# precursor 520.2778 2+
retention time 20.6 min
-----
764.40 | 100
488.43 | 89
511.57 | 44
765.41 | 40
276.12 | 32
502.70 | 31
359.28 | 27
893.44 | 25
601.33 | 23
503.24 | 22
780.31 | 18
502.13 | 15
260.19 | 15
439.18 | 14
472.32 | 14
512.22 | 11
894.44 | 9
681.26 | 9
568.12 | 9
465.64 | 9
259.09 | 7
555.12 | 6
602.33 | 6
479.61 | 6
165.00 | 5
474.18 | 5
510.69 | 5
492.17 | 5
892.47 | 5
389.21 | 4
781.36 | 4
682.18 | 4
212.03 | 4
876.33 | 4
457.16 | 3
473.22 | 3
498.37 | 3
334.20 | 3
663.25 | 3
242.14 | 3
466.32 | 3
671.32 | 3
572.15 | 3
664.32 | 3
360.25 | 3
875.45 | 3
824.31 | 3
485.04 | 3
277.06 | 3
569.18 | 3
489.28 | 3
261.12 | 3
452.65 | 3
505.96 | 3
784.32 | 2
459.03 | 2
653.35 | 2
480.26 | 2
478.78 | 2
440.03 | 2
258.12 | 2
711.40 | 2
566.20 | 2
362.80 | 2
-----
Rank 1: M[Oxidation]QYEIVIK (prob. 0.99)
Chemical formula: C47H78N10O14S
Monoisotopic mass: 1038.5420 Da
Error: -0.9 ppm
Matched intensity: 62%
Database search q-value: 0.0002
From protein: Inter-alpha-trypsin inhibitor heavy chain H1 (ITIH1, P19827)
Organism: Homo sapiens
Precursor neutral mass: 1038.541 Da
Termini: one end was not made by the enzyme
Stretches of unproven order: none
Identified fragments:
-----
764.40 | 100 <y6>
488.43 | 89 <?>
511.57 | 44 <precursor-H2O^2>
765.41 | 40 <y6 iso1>
276.12 | 32 <b2>
502.70 | 31 <?>
359.28 | 27 <y3>
893.44 | 25 <b7>
601.33 | 23 <y5>
503.24 | 22 <?>
780.31 | 18 <b6>
502.13 | 15 <?>
260.19 | 15 <y2>
439.18 | 14 <b3>
472.32 | 14 <y4>
512.22 | 11 <precursor-NH3^2>
894.44 | 9 <b7 iso1>
681.26 | 9 <b5>
568.12 | 9 <b4>
465.64 | 9 <?>
259.09 | 7 <b2-NH3>
555.12 | 6 <?>
602.33 | 6 <y5 iso1>
479.61 | 6 <?>
165.00 | 5 <?>
474.18 | 5 <?>
510.69 | 5 <?>
492.17 | 5 <?>
892.47 | 5 <y7>
389.21 | 4 <?>
781.36 | 4 <b6 iso1>
682.18 | 4 <b5 iso1>
212.03 | 4 <?>
876.33 | 4 <b7-NH3>
457.16 | 3 <?>
473.22 | 3 <y4 iso1>
498.37 | 3 <?>
334.20 | 3 <?>
663.25 | 3 <b5-H2O>
242.14 | 3 <y2-H2O>
466.32 | 3 <?>
671.32 | 3 <?>
572.15 | 3 <?>
664.32 | 3 <?>
360.25 | 3 <y3 iso1>
875.45 | 3 <?>
824.31 | 3 <?>
485.04 | 3 <?>
277.06 | 3 <?>
569.18 | 3 <b4 iso1>
489.28 | 3 <?>
261.12 | 3 <?>
452.65 | 3 <?>
505.96 | 3 <?>
784.32 | 2 <?>
459.03 | 2 <?>
653.35 | 2 <?>
480.26 | 2 <?>
478.78 | 2 <?>
440.03 | 2 <b3 iso1>
258.12 | 2 <b2-H2O>
711.40 | 2 <?>
566.20 | 2 <?>
362.80 | 2 <?>
-----

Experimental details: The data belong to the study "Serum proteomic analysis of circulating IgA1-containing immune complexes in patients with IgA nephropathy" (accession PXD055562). Sample source (organism): Homo sapiens. Enzyme: trypsin. Source instrument: LTQ Orbitrap Velos. Expect fragment mass errors of up to 0.5 m/z.